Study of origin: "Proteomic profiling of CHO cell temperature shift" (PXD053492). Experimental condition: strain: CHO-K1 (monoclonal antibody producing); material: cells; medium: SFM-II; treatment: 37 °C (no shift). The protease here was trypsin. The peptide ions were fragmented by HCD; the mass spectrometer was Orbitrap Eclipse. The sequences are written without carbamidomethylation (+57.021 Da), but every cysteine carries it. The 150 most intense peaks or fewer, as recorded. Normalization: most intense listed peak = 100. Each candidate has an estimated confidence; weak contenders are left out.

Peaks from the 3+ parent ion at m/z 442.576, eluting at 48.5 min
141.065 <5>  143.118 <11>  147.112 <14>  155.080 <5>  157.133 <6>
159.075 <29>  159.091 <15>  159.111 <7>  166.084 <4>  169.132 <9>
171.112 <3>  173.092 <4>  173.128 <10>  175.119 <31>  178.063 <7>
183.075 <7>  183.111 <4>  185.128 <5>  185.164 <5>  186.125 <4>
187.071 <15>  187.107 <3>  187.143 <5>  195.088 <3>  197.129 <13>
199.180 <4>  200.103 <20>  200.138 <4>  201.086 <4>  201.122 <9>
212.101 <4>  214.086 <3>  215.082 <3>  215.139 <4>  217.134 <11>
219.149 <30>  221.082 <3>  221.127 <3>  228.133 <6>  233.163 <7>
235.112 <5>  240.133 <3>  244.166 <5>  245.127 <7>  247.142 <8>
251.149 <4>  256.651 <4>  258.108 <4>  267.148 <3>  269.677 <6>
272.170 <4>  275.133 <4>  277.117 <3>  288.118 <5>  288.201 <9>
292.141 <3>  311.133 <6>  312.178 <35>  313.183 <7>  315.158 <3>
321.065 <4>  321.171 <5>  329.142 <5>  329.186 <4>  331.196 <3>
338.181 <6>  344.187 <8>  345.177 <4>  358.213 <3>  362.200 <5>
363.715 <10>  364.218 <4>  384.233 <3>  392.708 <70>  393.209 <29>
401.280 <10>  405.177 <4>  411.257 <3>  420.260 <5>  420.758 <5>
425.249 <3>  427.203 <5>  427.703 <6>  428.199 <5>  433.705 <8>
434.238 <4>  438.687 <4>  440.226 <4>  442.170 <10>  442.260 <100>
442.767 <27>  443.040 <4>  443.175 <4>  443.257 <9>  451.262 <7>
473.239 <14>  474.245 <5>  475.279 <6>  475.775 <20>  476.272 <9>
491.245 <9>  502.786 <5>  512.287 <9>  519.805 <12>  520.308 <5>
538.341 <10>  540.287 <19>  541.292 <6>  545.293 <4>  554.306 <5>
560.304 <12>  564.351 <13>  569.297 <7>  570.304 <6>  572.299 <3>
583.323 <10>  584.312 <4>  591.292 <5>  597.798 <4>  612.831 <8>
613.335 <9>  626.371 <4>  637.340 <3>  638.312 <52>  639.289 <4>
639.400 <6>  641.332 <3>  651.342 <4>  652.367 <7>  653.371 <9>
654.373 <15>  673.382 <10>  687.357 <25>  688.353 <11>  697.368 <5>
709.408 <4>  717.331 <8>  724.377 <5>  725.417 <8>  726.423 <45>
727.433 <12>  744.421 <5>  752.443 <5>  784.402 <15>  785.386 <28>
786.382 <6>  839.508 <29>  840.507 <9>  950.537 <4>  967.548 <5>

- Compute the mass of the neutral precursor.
  Computed: 1324.706 Da. Method: (m/z − 1.00728) × 3.

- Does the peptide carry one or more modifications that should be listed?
  No modifications to list.

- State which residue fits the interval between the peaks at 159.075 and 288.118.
  The spacing of 129.043 matches glutamate (E), whose residue mass is 129.043.

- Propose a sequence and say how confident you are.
  TGEAQISTHLIR
Estimated confidence: 0.99
Other contenders: n/a

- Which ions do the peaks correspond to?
  141.065 b2-H2O, 159.075 b2, 175.119 y1, 258.108 int. GEA, 269.677 y4++, 288.118 b3, 288.201 y2, 311.133 int. EAQ-H2O, 313.183 int. AQI, 329.142 int. EAQ, 363.715 y6++, 364.218 y6++ 13C, 401.280 y3, 411.257 y7-H2O++, 420.260 y7++, 420.758 y7++ 13C, 475.279 y8-H2O++, 475.775 y8-NH3++, 476.272 y8-NH3++ 13C, 519.805 y9++, 520.308 y9++ 13C, 538.341 y4, 612.831 y11++, 613.335 y11++ 13C, 639.400 y5, 709.408 y6-NH3, 726.423 y6, 839.508 y7, 840.507 y7 13C, 950.537 y8-NH3, 967.548 y8

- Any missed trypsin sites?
  Zero.

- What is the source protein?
  GDP-fucose protein O-fucosyltransferase 1 (POFUT1, P83337), residues 225 to 236.